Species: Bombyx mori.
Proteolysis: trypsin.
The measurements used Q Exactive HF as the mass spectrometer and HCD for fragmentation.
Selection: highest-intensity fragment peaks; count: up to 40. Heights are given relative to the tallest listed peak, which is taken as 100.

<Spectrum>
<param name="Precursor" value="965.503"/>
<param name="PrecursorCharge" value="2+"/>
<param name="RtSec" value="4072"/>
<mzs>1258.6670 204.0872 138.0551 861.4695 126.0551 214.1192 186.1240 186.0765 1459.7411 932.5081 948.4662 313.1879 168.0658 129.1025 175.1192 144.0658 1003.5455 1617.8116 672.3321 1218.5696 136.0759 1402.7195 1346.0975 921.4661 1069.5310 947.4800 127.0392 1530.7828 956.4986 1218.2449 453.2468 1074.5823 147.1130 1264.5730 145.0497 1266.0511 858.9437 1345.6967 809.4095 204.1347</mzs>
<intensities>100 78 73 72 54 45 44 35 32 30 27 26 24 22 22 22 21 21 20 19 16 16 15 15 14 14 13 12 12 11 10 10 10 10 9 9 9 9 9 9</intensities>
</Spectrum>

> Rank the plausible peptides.
NVVSAGGSPSAAAPSTASGTLK - high, 99%

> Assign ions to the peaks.
y1-H2O+ 129.1025, y1+ 147.1130, a2+ 186.1240, b2+ 214.1192, b3+ 313.1879, b5-H2O+ 453.2468, b8+ 672.3321, y19++ 809.4095, y20++ 858.9437, y9+ 861.4695, y10+ 932.5081, precursor-H2O++ 956.4986, y11+ 1003.5455, b13+ 1069.5310, y12+ 1074.5823, y14+ 1258.6670, y15+ 1345.6967, y16+ 1402.7195, y17+ 1459.7411, y18+ 1530.7828, y19+ 1617.8116

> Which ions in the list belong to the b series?
b2, b3, b8 and b13.

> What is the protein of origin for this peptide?
Peroxisomal multifunctional enzyme type 2 (101745499, A0A8R2AN00), residues 590 to 611.

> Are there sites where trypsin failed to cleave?
There are none.